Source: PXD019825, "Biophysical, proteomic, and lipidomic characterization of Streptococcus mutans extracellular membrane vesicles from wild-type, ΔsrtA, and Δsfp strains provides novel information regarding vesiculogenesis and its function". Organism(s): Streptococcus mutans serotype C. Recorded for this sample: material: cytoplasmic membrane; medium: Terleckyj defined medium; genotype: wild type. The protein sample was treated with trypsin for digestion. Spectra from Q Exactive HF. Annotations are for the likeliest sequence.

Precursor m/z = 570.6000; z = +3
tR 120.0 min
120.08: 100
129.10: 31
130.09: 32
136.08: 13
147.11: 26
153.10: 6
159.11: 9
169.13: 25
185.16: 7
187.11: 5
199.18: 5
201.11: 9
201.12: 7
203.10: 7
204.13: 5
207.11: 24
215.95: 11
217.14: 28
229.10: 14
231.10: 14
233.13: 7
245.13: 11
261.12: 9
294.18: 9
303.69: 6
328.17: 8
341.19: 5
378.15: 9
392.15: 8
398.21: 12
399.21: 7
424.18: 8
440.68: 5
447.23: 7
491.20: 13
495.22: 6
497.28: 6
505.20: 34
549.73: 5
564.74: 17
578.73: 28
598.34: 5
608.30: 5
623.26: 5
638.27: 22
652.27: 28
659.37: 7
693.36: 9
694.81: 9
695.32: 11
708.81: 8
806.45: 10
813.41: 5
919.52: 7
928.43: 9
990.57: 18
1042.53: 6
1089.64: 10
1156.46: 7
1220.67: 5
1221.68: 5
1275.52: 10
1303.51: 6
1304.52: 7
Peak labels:
147.11 y1+
294.18 y2+
204.13 y3++
1156.46 b10+
1303.51 b11+
129.10 y1-H2O+
130.09 y1-NH3+
813.41 y6-NH3+
207.11 a2+
1275.52 a11+
424.18 EFF internal
120.08 F immonium
1304.52 b11+ isotope
Call: SFNLGPEPEFFLFK with a calcium ion in place of two protons (+37.947 Da) (unlocalised)
Match confidence: 40%
Alternatives: something else, 60%